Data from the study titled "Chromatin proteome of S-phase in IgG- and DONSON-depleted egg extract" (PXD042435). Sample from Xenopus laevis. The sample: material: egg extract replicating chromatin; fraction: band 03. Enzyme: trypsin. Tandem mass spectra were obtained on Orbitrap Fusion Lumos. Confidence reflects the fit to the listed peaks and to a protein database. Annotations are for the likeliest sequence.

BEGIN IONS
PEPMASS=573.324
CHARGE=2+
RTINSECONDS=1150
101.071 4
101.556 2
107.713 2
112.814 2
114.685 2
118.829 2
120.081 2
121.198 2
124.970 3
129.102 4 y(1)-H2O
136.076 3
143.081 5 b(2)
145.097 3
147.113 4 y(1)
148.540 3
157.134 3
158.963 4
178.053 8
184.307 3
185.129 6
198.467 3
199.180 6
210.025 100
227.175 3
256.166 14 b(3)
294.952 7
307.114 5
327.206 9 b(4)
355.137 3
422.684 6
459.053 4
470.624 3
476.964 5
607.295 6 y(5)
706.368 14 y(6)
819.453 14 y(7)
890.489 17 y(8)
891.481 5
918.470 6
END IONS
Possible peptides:
- AAIAIVEETTK: 99%
Modified residues: none | Cleavages seen: 6 of 10 | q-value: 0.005 | Stretches of unproven order: E7-T10